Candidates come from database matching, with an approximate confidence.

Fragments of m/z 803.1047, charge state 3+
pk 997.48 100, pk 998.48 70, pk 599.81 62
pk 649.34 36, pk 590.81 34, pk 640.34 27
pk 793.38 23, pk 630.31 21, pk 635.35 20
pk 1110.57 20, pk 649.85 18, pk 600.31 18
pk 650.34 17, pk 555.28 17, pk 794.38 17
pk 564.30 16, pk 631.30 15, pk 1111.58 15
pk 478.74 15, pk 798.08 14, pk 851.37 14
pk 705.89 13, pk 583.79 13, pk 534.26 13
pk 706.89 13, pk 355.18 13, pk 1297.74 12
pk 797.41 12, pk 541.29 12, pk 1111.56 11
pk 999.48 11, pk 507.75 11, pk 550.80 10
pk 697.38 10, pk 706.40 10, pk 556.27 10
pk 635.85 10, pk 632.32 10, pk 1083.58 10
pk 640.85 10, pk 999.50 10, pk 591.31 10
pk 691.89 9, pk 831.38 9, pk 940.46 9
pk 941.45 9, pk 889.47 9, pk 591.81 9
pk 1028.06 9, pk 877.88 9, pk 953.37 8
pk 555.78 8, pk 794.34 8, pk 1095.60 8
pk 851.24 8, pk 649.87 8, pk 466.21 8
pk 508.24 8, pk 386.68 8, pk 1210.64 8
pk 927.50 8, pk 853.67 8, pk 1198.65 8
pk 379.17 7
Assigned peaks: {"355.18": "y3 +HAK", "630.31": "y5 +FQ", "793.38": "y6 +Y", "940.46": "y7 +F", "997.48": "y8 +G", "1110.57": "y9 +L", "1083.58": "y19²⁺", "507.75": "b9²⁺", "564.30": "b10²⁺ +I", "1198.65": "b11 +A", "599.81": "b11²⁺", "1297.74": "b12 +V", "649.34": "b12²⁺", "705.89": "b13²⁺ +L", "889.47": "b16²⁺ +GFY", "1095.60": "b19²⁺ +FQH", "466.21": "y4-NH3", "590.81": "b11-H2O²⁺", "797.41": "p-H2O³⁺", "794.34": "y6 isotope", "998.48": "y8 isotope", "1111.56": "y9 isotope"}
Potential peptides:
* ELKN(deam)GRLAMIAVLGFYFQHAK, high
Mods: deamidation on N4
Calculated monoisotopic mass: 2406.2882 Da
Precursor mass error: +1.7 ppm
Backbone bonds with an ion: 11 of 20
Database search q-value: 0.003
Protein: Chloroplast light-harvesting complex I protein (Lhca9, A8HPE0)
Observed mass: 2406.292 Da
Stretches of unproven order: E1-L2, K3-M9, F17-Q18, A20-K21

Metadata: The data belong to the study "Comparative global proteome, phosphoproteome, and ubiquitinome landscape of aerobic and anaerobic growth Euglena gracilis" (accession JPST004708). Sample from Euglena gracilis. Conditions of this sample: strain: NIES-48; material: cells; treatment: anaerobic (sealed, dark, no shaking, 2 days); medium: nitrogen-free modified Cramer-Myers medium pH 3.5; extract: K-epsilon-GG ubiquitin remnant peptide enrichment; method: timsTOF HT, 60 min gradient, DDA. Enzyme used for proteolysis: trypsin. Low-resolution MS/MS; allow 0.5 m/z on fragment masses.